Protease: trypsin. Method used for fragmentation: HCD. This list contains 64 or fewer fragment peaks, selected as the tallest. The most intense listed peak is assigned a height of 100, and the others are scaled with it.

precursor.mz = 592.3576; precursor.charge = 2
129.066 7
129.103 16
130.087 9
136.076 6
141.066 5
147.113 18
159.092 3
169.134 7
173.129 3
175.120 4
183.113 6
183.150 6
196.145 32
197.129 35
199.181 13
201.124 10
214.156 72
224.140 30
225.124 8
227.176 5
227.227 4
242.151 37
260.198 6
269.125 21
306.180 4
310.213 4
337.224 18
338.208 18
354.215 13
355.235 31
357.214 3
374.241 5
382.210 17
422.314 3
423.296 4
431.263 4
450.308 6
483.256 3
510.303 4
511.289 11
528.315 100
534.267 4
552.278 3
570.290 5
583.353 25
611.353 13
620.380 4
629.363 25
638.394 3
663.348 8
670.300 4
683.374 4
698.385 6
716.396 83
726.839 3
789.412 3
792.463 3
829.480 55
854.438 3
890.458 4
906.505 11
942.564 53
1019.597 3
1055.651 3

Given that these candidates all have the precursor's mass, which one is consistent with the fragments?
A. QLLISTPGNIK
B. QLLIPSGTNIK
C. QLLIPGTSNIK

Candidate A.

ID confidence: 99%
Labelled peaks:
y5 528.315
y7 716.396
a2 214.156
y8 829.480
y9 942.564
b2 242.151
b3 355.235
b2-H2O 224.140
prec-H2O²⁺ 583.353
y6 629.363
internal-PGN 269.125
y1 147.113
b3-H2O 337.224
b3-NH3 338.208
internal-PGNI 382.210
y1-H2O 129.103
y6-H2O 611.353
internal-LL-CO 199.181
y5-NH3 511.289
b9-H2O 906.505
internal-IS 201.124
y1-NH3 130.087
b2-NH3 225.124
b4-H2O 450.308
internal-IS-H2O 183.113
y7-H2O 698.385
y2 260.198
internal-LL 227.176
y3 374.241
y4 431.263
y6-H2O²⁺ 306.180
y10 1055.651
b6-H2O 638.394
internal-IS-CO 173.129
b10-H2O 1019.597
y3-NH3 357.214
b8-H2O 792.463